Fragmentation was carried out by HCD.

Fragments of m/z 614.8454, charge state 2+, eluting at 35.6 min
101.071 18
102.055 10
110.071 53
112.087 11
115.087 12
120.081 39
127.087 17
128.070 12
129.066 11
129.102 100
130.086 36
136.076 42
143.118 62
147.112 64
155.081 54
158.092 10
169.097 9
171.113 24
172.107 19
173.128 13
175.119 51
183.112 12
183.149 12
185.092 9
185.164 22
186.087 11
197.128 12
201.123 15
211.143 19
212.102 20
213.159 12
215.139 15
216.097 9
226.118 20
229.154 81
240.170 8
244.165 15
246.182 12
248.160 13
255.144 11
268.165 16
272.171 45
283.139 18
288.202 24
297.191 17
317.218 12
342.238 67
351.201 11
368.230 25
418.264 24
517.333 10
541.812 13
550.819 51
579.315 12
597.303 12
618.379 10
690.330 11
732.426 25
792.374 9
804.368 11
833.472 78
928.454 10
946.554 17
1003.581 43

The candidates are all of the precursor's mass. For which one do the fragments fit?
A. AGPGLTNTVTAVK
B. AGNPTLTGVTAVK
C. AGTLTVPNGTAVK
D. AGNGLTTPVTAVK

Choose A, AGPGLTNTVTAVK. Matched b and y fragment ions: 14 for A, 7 for B, 6 for C and 7 for D.

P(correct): 0.99
Explained peaks:
| m/z | ion |
|---|---|
| 147.112 | y1 |
| 246.182 | y2 |
| 317.218 | y3 |
| 418.264 | y4 |
| 517.333 | y5 |
| 618.379 | y6 |
| 732.426 | y7 |
| 833.472 | y8 |
| 946.554 | y9 |
| 1003.581 | y10 |
| 550.819 | y11++ |
| 129.066 | b2 |
| 226.118 | b3 |
| 283.139 | b4 |
| 129.102 | y1-H2O |
| 130.086 | y1-NH3 |
| 229.154 | y2-NH3 |
| 541.812 | y11-H2O++ |
| 101.071 | a2 |
| 255.144 | a4 |
| 212.102 | int. GPG |
| 268.165 | int. PGL |